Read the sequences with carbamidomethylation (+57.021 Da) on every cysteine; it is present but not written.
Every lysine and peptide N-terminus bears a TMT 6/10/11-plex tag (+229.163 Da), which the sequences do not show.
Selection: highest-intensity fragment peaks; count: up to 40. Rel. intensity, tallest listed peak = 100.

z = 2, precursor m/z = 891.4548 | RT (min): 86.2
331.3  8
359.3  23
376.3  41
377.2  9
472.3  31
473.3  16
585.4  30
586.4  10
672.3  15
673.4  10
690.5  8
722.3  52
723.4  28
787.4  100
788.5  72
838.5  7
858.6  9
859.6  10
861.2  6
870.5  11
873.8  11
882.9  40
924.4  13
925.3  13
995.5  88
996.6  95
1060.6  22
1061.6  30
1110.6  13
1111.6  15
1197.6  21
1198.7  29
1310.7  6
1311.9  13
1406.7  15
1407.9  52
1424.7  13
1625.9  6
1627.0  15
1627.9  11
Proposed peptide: ELISN(+0.98)ASDACDK (firm, 99%)
Modified residues: deamidation on N5; Elemental formula: C68[13C]8H126N16[15N]2O28S; Monoisotopic mass: 1780.8919 Da; Error: +1.8 ppm; Explained intensity: 57%
Fragment annotation:
mz,ion
787.4,b5
995.5,y7
722.3,y4
376.3,y1
882.9,precursor-H2O 2+
472.3,b2
585.4,b3
723.4,y4 M+1
359.3,b1
1060.6,b8
1197.6,y9
1406.7,b11
672.3,b4
1110.6,y8
924.4,y6
586.4,b3 M+1
858.6,b6
377.2,y1 M+1
331.3,a1
1310.7,y10

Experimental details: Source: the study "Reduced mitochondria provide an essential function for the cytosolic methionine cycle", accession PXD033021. Sample source (organism): Paratrimastix pyriformis. The proteins underwent trypsin digestion. Tandem mass spectra were obtained on Orbitrap Fusion by means of CID fragmentation. Low-resolution MS/MS; allow 0.5 m/z on fragment masses.